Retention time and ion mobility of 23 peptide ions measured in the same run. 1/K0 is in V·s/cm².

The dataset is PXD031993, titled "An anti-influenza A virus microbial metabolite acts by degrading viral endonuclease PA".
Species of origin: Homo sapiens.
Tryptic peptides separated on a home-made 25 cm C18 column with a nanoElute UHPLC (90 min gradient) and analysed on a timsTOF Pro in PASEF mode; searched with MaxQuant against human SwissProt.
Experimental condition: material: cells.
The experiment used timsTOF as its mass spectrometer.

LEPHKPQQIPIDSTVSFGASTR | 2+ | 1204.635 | 39.2 min | 1.297
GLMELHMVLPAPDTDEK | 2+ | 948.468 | 62.8 min | 1.187
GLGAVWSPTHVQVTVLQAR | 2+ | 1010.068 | 60.9 min | 1.233
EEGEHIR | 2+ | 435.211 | 6.8 min | 0.788
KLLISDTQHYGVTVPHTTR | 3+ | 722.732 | 31.9 min | 0.986
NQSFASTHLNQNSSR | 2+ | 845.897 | 11.6 min | 1.101
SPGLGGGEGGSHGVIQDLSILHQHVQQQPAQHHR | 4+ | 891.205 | 38.6 min | 1.060
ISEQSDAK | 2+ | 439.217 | 6.5 min | 0.797
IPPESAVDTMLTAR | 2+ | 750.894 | 53.6 min | 1.023
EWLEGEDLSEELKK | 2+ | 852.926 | 48.5 min | 1.135
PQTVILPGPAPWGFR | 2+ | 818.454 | 73.8 min | 1.040
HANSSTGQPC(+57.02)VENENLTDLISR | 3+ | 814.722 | 46.8 min | 0.937
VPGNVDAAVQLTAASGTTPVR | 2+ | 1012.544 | 49.4 min | 1.194
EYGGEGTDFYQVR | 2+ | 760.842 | 35.9 min | 1.019
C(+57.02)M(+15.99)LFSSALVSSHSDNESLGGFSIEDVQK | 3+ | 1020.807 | 68.0 min | 1.071
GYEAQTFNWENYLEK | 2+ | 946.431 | 68.7 min | 1.159
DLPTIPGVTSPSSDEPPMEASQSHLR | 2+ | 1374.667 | 58.8 min | 1.350
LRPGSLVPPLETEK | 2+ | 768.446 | 41.9 min | 1.056
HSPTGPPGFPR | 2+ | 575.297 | 18.8 min | 0.901
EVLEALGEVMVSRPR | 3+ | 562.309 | 59.5 min | 0.909
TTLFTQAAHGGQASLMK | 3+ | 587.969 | 37.1 min | 0.847
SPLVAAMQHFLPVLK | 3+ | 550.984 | 81.3 min | 0.900
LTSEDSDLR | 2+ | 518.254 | 11.3 min | 0.860